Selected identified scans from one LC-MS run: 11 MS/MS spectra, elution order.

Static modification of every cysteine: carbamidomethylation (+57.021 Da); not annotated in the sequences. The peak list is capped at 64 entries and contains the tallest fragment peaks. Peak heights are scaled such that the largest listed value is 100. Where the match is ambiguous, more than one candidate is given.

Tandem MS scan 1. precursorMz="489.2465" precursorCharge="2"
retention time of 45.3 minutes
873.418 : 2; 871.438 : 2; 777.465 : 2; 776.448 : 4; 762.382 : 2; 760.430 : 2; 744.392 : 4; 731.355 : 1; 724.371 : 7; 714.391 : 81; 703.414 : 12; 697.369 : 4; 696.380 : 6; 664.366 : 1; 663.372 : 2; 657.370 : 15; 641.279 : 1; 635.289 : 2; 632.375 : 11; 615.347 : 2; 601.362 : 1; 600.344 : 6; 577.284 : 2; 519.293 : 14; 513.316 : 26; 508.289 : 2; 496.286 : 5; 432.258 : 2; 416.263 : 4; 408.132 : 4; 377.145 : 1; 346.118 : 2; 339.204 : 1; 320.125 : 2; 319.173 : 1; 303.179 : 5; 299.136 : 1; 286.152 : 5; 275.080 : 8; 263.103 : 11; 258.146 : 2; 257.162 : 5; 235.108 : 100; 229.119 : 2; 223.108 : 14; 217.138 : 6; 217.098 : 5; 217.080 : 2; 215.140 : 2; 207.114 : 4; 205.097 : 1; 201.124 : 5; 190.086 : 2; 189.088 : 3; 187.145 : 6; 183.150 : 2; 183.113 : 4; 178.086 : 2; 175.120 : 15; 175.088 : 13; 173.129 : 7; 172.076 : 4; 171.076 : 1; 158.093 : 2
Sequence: NCALSLGSR - 90%
Precursor neutral mass: 976.478 Da
Order taken from the database: N1-C2, G7-S8
Identified fragments:
873.418 : 2 (unknown); 871.438 : 2 (unknown); 777.465 : 2 (unknown); 776.448 : 4 (unknown); 762.382 : 2 (unknown); 760.430 : 2 (unknown); 744.392 : 4 (unknown); 731.355 : 1 (unknown); 724.371 : 7 (unknown); 714.391 : 81 (unknown); 703.414 : 12 (y7); 697.369 : 4 (unknown); 696.380 : 6 (unknown); 664.366 : 1 (unknown); 663.372 : 2 (unknown); 657.370 : 15 (unknown); 641.279 : 1 (unknown); 635.289 : 2 (unknown); 632.375 : 11 (y6); 615.347 : 2 (y6-NH3); 601.362 : 1 (unknown); 600.344 : 6 (unknown); 577.284 : 2 (unknown); 519.293 : 14 (y5); 513.316 : 26 (unknown); 508.289 : 2 (unknown); 496.286 : 5 (unknown); 432.258 : 2 (y4); 416.263 : 4 (unknown); 408.132 : 4 (unknown); 377.145 : 1 (unknown); 346.118 : 2 (b3); 339.204 : 1 (unknown); 320.125 : 2 (unknown); 319.173 : 1 (y3); 303.179 : 5 (unknown); 299.136 : 1 (unknown); 286.152 : 5 (unknown); 275.080 : 8 (b2); 263.103 : 11 (unknown); 258.146 : 2 (unknown); 257.162 : 5 (unknown); 235.108 : 100 (unknown); 229.119 : 2 (unknown); 223.108 : 14 (unknown); 217.138 : 6 (unknown); 217.098 : 5 (unknown); 217.080 : 2 (unknown); 215.140 : 2 (unknown); 207.114 : 4 (unknown); 205.097 : 1 (unknown); 201.124 : 5 (unknown); 190.086 : 2 (unknown); 189.088 : 3 (unknown); 187.145 : 6 (unknown); 183.150 : 2 (unknown); 183.113 : 4 (unknown); 178.086 : 2 (unknown); 175.120 : 15 (y1); 175.088 : 13 (unknown); 173.129 : 7 (unknown); 172.076 : 4 (unknown); 171.076 : 1 (unknown); 158.093 : 2 (y1-NH3)

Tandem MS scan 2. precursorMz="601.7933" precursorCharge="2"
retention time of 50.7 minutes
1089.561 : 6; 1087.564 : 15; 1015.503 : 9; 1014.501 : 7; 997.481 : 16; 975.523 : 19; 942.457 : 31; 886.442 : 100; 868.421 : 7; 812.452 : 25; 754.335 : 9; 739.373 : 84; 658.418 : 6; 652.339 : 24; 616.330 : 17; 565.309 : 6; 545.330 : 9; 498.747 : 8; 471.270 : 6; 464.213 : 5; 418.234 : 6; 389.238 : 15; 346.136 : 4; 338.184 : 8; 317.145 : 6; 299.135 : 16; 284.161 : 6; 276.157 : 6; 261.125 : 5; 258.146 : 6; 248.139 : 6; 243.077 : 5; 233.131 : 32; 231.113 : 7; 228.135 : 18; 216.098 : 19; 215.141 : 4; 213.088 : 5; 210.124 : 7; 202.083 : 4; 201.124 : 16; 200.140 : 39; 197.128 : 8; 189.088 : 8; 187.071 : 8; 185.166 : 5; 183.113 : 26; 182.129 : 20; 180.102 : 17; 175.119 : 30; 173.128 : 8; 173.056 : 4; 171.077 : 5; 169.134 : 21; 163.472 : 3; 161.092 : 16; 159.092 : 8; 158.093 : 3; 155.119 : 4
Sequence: TSQFSSNIYR - 99%
Precursor neutral mass: 1201.572 Da
Order taken from the database: T1-S2, N7-I8
Identified fragments:
1089.561 : 6 (unknown); 1087.564 : 15 (unknown); 1015.503 : 9 (unknown); 1014.501 : 7 (y8); 997.481 : 16 (y8-NH3); 975.523 : 19 (unknown); 942.457 : 31 (unknown); 886.442 : 100 (y7); 868.421 : 7 (unknown); 812.452 : 25 (unknown); 754.335 : 9 (unknown); 739.373 : 84 (y6); 658.418 : 6 (unknown); 652.339 : 24 (y5); 616.330 : 17 (unknown); 565.309 : 6 (y4); 545.330 : 9 (unknown); 498.747 : 8 (y8-H2O^2); 471.270 : 6 (unknown); 464.213 : 5 (b4); 418.234 : 6 (unknown); 389.238 : 15 (unknown); 346.136 : 4 (unknown); 338.184 : 8 (y2); 317.145 : 6 (b3); 299.135 : 16 (b3-H2O); 284.161 : 6 (unknown); 276.157 : 6 (unknown); 261.125 : 5 (unknown); 258.146 : 6 (unknown); 248.139 : 6 (unknown); 243.077 : 5 (unknown); 233.131 : 32 (unknown); 231.113 : 7 (unknown); 228.135 : 18 (internal NI); 216.098 : 19 (internal SQ); 215.141 : 4 (unknown); 213.088 : 5 (unknown); 210.124 : 7 (unknown); 202.083 : 4 (internal SN); 201.124 : 16 (unknown); 200.140 : 39 (internal NI-CO); 197.128 : 8 (unknown); 189.088 : 8 (b2); 187.071 : 8 (unknown); 185.166 : 5 (unknown); 183.113 : 26 (unknown); 182.129 : 20 (unknown); 180.102 : 17 (unknown); 175.119 : 30 (y1); 173.128 : 8 (unknown); 173.056 : 4 (unknown); 171.077 : 5 (b2-H2O); 169.134 : 21 (unknown); 163.472 : 3 (unknown); 161.092 : 16 (a2); 159.092 : 8 (unknown); 158.093 : 3 (y1-NH3); 155.119 : 4 (unknown)

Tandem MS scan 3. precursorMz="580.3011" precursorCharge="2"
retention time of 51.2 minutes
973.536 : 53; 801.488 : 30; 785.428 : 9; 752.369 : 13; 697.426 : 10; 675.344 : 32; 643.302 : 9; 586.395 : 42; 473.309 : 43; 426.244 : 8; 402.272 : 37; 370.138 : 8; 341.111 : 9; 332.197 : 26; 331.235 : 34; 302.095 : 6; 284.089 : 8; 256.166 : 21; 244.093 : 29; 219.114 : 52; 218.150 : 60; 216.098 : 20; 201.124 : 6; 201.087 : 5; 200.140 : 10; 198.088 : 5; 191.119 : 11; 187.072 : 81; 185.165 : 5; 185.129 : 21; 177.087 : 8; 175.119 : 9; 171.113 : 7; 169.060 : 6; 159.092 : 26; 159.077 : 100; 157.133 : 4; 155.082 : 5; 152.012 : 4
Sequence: GEGDSQLAAIAK - 99%
Precursor neutral mass: 1158.588 Da
Order taken from the database: G1-E2, S5-Q6, A11-K12
Identified fragments:
973.536 : 53 (y10); 801.488 : 30 (y8); 785.428 : 9 (unknown); 752.369 : 13 (unknown); 697.426 : 10 (y7-NH3); 675.344 : 32 (unknown); 643.302 : 9 (unknown); 586.395 : 42 (y6); 473.309 : 43 (y5); 426.244 : 8 (unknown); 402.272 : 37 (y4); 370.138 : 8 (unknown); 341.111 : 9 (b4-H2O); 332.197 : 26 (unknown); 331.235 : 34 (y3); 302.095 : 6 (unknown); 284.089 : 8 (unknown); 256.166 : 21 (internal LAA); 244.093 : 29 (b3); 219.114 : 52 (unknown); 218.150 : 60 (y2); 216.098 : 20 (a3); 201.124 : 6 (y2-NH3); 201.087 : 5 (unknown); 200.140 : 10 (y2-H2O); 198.088 : 5 (unknown); 191.119 : 11 (unknown); 187.072 : 81 (b2); 185.165 : 5 (unknown); 185.129 : 21 (internal LA); 177.087 : 8 (unknown); 175.119 : 9 (unknown); 171.113 : 7 (unknown); 169.060 : 6 (b2-H2O); 159.092 : 26 (unknown); 159.077 : 100 (a2); 157.133 : 4 (internal LA-CO); 155.082 : 5 (unknown); 152.012 : 4 (unknown)

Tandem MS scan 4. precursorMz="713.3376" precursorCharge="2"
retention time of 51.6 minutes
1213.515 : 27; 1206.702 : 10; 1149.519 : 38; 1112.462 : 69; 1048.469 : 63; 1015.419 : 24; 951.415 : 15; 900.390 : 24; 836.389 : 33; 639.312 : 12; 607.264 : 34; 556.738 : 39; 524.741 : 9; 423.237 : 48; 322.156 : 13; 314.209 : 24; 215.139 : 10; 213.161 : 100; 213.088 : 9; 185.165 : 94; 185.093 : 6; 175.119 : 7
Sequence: VITPDNM[Oxidation]TDFTR - 99%
Precursor neutral mass: 1424.661 Da
Order taken from the database: V1-I2, N6-M7, T8-D9, F10-T11
Identified fragments:
1213.515 : 27 (y10); 1206.702 : 10 (unknown); 1149.519 : 38 (y10-CH4SO); 1112.462 : 69 (y9); 1048.469 : 63 (y9-CH4SO); 1015.419 : 24 (y8); 951.415 : 15 (y8-CH4SO); 900.390 : 24 (y7); 836.389 : 33 (y7-CH4SO); 639.312 : 12 (y5); 607.264 : 34 (y10^2); 556.738 : 39 (y9^2); 524.741 : 9 (y9-CH4SO^2); 423.237 : 48 (y3); 322.156 : 13 (unknown); 314.209 : 24 (b3); 215.139 : 10 (internal IT); 213.161 : 100 (b2); 213.088 : 9 (internal PD); 185.165 : 94 (a2); 185.093 : 6 (internal PD-CO); 175.119 : 7 (y1)

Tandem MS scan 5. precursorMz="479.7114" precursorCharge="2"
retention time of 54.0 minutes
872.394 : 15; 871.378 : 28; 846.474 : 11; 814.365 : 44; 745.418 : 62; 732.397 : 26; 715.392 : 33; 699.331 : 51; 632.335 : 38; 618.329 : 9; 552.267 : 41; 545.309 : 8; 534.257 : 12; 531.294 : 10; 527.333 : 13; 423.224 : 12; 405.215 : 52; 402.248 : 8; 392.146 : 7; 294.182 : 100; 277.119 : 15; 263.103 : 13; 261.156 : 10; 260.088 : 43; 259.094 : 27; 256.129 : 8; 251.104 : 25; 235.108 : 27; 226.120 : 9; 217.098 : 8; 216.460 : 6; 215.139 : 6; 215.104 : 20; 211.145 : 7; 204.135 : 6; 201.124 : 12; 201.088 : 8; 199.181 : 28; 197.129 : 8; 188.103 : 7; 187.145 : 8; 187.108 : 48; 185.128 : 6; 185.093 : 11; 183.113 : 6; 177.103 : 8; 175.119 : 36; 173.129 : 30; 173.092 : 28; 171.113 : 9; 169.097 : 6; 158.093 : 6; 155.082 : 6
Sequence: SGDFEEFK - 99%
Precursor neutral mass: 957.408 Da
Order taken from the database: F7-K8
Identified fragments:
872.394 : 15 (unknown); 871.378 : 28 (y7); 846.474 : 11 (unknown); 814.365 : 44 (y6); 745.418 : 62 (unknown); 732.397 : 26 (unknown); 715.392 : 33 (unknown); 699.331 : 51 (y5); 632.335 : 38 (unknown); 618.329 : 9 (unknown); 552.267 : 41 (y4); 545.309 : 8 (unknown); 534.257 : 12 (y4-H2O); 531.294 : 10 (unknown); 527.333 : 13 (unknown); 423.224 : 12 (y3); 405.215 : 52 (y3-H2O); 402.248 : 8 (unknown); 392.146 : 7 (internal DFE); 294.182 : 100 (y2); 277.119 : 15 (unknown); 263.103 : 13 (unknown); 261.156 : 10 (unknown); 260.088 : 43 (b3); 259.094 : 27 (unknown); 256.129 : 8 (unknown); 251.104 : 25 (unknown); 235.108 : 27 (unknown); 226.120 : 9 (unknown); 217.098 : 8 (unknown); 216.460 : 6 (unknown); 215.139 : 6 (unknown); 215.104 : 20 (unknown); 211.145 : 7 (unknown); 204.135 : 6 (unknown); 201.124 : 12 (unknown); 201.088 : 8 (unknown); 199.181 : 28 (unknown); 197.129 : 8 (unknown); 188.103 : 7 (unknown); 187.145 : 8 (unknown); 187.108 : 48 (unknown); 185.128 : 6 (unknown); 185.093 : 11 (unknown); 183.113 : 6 (unknown); 177.103 : 8 (unknown); 175.119 : 36 (unknown); 173.129 : 30 (unknown); 173.092 : 28 (unknown); 171.113 : 9 (unknown); 169.097 : 6 (unknown); 158.093 : 6 (unknown); 155.082 : 6 (unknown)

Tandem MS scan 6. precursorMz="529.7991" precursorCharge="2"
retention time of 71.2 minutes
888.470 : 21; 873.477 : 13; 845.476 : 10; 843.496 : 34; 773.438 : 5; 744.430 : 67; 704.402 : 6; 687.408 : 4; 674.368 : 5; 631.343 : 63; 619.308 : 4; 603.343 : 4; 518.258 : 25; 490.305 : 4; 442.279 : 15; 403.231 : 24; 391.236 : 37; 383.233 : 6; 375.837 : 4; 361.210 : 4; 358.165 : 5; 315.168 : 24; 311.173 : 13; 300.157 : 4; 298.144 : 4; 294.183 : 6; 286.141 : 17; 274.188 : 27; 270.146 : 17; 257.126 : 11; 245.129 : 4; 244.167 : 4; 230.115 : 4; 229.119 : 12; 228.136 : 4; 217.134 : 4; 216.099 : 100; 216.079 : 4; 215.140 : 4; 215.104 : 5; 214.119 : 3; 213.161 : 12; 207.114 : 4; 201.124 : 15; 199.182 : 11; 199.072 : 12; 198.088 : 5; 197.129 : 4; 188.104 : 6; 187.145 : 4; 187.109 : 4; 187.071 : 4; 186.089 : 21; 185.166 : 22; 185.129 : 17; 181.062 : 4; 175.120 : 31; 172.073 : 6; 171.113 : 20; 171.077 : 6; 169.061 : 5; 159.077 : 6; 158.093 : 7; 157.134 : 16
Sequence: TNVLLDEVR - 90%
Precursor neutral mass: 1057.584 Da
Order taken from the database: T1-N2
Identified fragments:
888.470 : 21 (unknown); 873.477 : 13 (unknown); 845.476 : 10 (unknown); 843.496 : 34 (y7); 773.438 : 5 (unknown); 744.430 : 67 (y6); 704.402 : 6 (unknown); 687.408 : 4 (unknown); 674.368 : 5 (unknown); 631.343 : 63 (y5); 619.308 : 4 (unknown); 603.343 : 4 (unknown); 518.258 : 25 (y4); 490.305 : 4 (unknown); 442.279 : 15 (unknown); 403.231 : 24 (y3); 391.236 : 37 (unknown); 383.233 : 6 (unknown); 375.837 : 4 (unknown); 361.210 : 4 (unknown); 358.165 : 5 (unknown); 315.168 : 24 (b3); 311.173 : 13 (unknown); 300.157 : 4 (unknown); 298.144 : 4 (b3-NH3); 294.183 : 6 (unknown); 286.141 : 17 (unknown); 274.188 : 27 (y2); 270.146 : 17 (unknown); 257.126 : 11 (unknown); 245.129 : 4 (unknown); 244.167 : 4 (unknown); 230.115 : 4 (unknown); 229.119 : 12 (internal LD); 228.136 : 4 (unknown); 217.134 : 4 (unknown); 216.099 : 100 (b2); 216.079 : 4 (unknown); 215.140 : 4 (unknown); 215.104 : 5 (unknown); 214.119 : 3 (internal NV); 213.161 : 12 (internal VL); 207.114 : 4 (unknown); 201.124 : 15 (internal LD-CO); 199.182 : 11 (unknown); 199.072 : 12 (b2-NH3); 198.088 : 5 (b2-H2O); 197.129 : 4 (unknown); 188.104 : 6 (a2); 187.145 : 4 (unknown); 187.109 : 4 (unknown); 187.071 : 4 (unknown); 186.089 : 21 (unknown); 185.166 : 22 (internal VL-CO); 185.129 : 17 (unknown); 181.062 : 4 (unknown); 175.120 : 31 (y1); 172.073 : 6 (unknown); 171.113 : 20 (unknown); 171.077 : 6 (unknown); 169.061 : 5 (unknown); 159.077 : 6 (unknown); 158.093 : 7 (y1-NH3); 157.134 : 16 (unknown)

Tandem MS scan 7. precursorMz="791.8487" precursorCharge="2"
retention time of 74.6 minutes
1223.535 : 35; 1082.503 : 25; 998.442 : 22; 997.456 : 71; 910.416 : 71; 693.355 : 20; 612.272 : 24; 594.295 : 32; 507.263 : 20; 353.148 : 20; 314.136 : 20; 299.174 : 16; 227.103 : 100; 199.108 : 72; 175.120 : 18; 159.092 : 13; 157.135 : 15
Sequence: [Gln->pyro-Glu]-QTFPESGCVSSCLK - 90%
Precursor neutral mass: 1581.683 Da
Order taken from the database: Q1-F3, P4-E5, G7-C8, S11-K14
Identified fragments:
1223.535 : 35 (y11); 1082.503 : 25 (unknown); 998.442 : 22 (unknown); 997.456 : 71 (y9); 910.416 : 71 (y8); 693.355 : 20 (y6); 612.272 : 24 (y11^2); 594.295 : 32 (y5); 507.263 : 20 (y4); 353.148 : 20 (unknown); 314.136 : 20 (internal PES); 299.174 : 16 (unknown); 227.103 : 100 (internal PE); 199.108 : 72 (internal PE-CO); 175.120 : 18 (unknown); 159.092 : 13 (unknown); 157.135 : 15 (unknown)

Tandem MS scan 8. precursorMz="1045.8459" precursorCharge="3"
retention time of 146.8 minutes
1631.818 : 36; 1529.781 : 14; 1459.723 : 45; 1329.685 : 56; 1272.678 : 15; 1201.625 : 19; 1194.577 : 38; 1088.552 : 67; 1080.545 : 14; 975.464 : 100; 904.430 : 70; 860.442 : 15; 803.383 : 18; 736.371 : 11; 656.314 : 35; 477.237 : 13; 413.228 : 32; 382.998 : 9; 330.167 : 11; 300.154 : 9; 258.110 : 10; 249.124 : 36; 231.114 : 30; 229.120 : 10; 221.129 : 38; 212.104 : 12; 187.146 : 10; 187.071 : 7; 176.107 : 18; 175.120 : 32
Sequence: FTLDGNTIDAEVTQTAEGALLATFGGETHR - 90%
Precursor neutral mass: 3134.516 Da
Order taken from the database: F1-T2, L3-D4, G5-T15, A16-E17, A19-L20, G25-E27, T28-H29
Identified fragments:
1631.818 : 36 (unknown); 1529.781 : 14 (y15); 1459.723 : 45 (unknown); 1329.685 : 56 (y13); 1272.678 : 15 (y12); 1201.625 : 19 (unknown); 1194.577 : 38 (unknown); 1088.552 : 67 (y10); 1080.545 : 14 (unknown); 975.464 : 100 (y9); 904.430 : 70 (y8); 860.442 : 15 (unknown); 803.383 : 18 (y7); 736.371 : 11 (unknown); 656.314 : 35 (y6); 477.237 : 13 (b4); 413.228 : 32 (y3); 382.998 : 9 (unknown); 330.167 : 11 (internal TLD); 300.154 : 9 (unknown); 258.110 : 10 (internal AEG); 249.124 : 36 (b2); 231.114 : 30 (b2-H2O); 229.120 : 10 (internal LD); 221.129 : 38 (a2); 212.104 : 12 (unknown); 187.146 : 10 (unknown); 187.071 : 7 (internal DA); 176.107 : 18 (unknown); 175.120 : 32 (y1)

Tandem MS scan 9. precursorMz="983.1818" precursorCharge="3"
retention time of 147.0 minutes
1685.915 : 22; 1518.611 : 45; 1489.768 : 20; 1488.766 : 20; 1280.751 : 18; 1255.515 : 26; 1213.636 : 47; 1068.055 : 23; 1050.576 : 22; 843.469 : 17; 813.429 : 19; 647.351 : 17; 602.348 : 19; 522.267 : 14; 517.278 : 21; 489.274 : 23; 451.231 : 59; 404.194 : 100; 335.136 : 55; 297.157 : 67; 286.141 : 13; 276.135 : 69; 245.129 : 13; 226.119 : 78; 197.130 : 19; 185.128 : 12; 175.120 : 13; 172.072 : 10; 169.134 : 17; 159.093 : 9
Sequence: FQQIPAQPGAPQPVFQYFSTLLENVK - 90%
Precursor neutral mass: 2946.524 Da
Order taken from the database: F1-Q2, P5-Q7, P8-V14, F15-Q16, F18-L21, E23-K26
Identified fragments:
1685.915 : 22 (unknown); 1518.611 : 45 (unknown); 1489.768 : 20 (y12+i); 1488.766 : 20 (y12); 1280.751 : 18 (unknown); 1255.515 : 26 (unknown); 1213.636 : 47 (y10); 1068.055 : 23 (y19^2); 1050.576 : 22 (y9); 843.469 : 17 (unknown); 813.429 : 19 (b7); 647.351 : 17 (unknown); 602.348 : 19 (y5); 522.267 : 14 (internal PAQPGA); 517.278 : 21 (b4); 489.274 : 23 (y4); 451.231 : 59 (internal PAQPG); 404.194 : 100 (b3); 335.136 : 55 (unknown); 297.157 : 67 (internal PAQ); 286.141 : 13 (unknown); 276.135 : 69 (b2); 245.129 : 13 (unknown); 226.119 : 78 (internal PGA); 197.130 : 19 (unknown); 185.128 : 12 (unknown); 175.120 : 13 (unknown); 172.072 : 10 (unknown); 169.134 : 17 (unknown); 159.093 : 9 (unknown)

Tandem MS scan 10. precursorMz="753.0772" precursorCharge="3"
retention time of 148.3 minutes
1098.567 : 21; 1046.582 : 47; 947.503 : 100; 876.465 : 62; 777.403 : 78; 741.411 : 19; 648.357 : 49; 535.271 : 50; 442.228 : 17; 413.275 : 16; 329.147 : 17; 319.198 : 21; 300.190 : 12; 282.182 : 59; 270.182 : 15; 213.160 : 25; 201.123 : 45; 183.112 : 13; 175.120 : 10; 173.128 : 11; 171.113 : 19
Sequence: VTVLVNDVEELVAVELSEATK - 99%
Precursor neutral mass: 2256.210 Da
Order taken from the database: V1-T2, V5-D7, V8-E10, S17-E18, A19-K21
Identified fragments:
1098.567 : 21 (b10); 1046.582 : 47 (y10); 947.503 : 100 (y9); 876.465 : 62 (y8); 777.403 : 78 (y7); 741.411 : 19 (b7); 648.357 : 49 (y6); 535.271 : 50 (y5); 442.228 : 17 (internal LVND); 413.275 : 16 (b4); 329.147 : 17 (internal VND); 319.198 : 21 (y3); 300.190 : 12 (b3); 282.182 : 59 (b3-H2O); 270.182 : 15 (internal VAV); 213.160 : 25 (internal VL); 201.123 : 45 (b2); 183.112 : 13 (b2-H2O); 175.120 : 10 (unknown); 173.128 : 11 (a2); 171.113 : 19 (internal VA)

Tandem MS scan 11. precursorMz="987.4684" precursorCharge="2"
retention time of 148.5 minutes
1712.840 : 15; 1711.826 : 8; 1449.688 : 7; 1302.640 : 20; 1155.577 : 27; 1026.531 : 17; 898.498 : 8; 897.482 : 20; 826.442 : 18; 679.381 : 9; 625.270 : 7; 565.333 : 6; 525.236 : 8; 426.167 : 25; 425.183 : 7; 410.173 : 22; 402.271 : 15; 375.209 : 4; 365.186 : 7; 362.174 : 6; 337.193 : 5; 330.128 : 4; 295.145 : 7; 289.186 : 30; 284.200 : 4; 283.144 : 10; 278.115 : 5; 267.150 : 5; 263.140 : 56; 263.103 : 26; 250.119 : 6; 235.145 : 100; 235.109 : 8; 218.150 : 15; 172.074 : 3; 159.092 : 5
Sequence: VYFDFFEEAFNYIAAK - 99%
Precursor neutral mass: 1972.922 Da
Order taken from the database: V1-Y2, F3-D4, A15-K16
Identified fragments:
1712.840 : 15 (y14+i); 1711.826 : 8 (y14); 1449.688 : 7 (y12); 1302.640 : 20 (y11); 1155.577 : 27 (y10); 1026.531 : 17 (y9); 898.498 : 8 (unknown); 897.482 : 20 (y8); 826.442 : 18 (y7); 679.381 : 9 (y6); 625.270 : 7 (unknown); 565.333 : 6 (y5); 525.236 : 8 (b4); 426.167 : 25 (internal YFD); 425.183 : 7 (internal FNY); 410.173 : 22 (internal FDF); 402.271 : 15 (y4); 375.209 : 4 (unknown); 365.186 : 7 (unknown); 362.174 : 6 (unknown); 337.193 : 5 (unknown); 330.128 : 4 (internal EEA); 295.145 : 7 (internal FF); 289.186 : 30 (y3); 284.200 : 4 (unknown); 283.144 : 10 (unknown); 278.115 : 5 (internal NY); 267.150 : 5 (internal FF-CO); 263.140 : 56 (b2); 263.103 : 26 (internal FD); 250.119 : 6 (internal NY-CO); 235.145 : 100 (a2); 235.109 : 8 (internal FD-CO); 218.150 : 15 (y2); 172.074 : 3 (unknown); 159.092 : 5 (unknown)

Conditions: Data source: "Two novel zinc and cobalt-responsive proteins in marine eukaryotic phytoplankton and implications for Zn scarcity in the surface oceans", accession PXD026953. Experimental condition: organism: Thalassiosira pseudonana; strain: CCMP1335; material: whole cells; treatment: cobalt added (no zinc); time: log phase; medium: EDTA-buffered trace metal seawater medium. Protease for the digest: trypsin. Spectra from Q Exactive.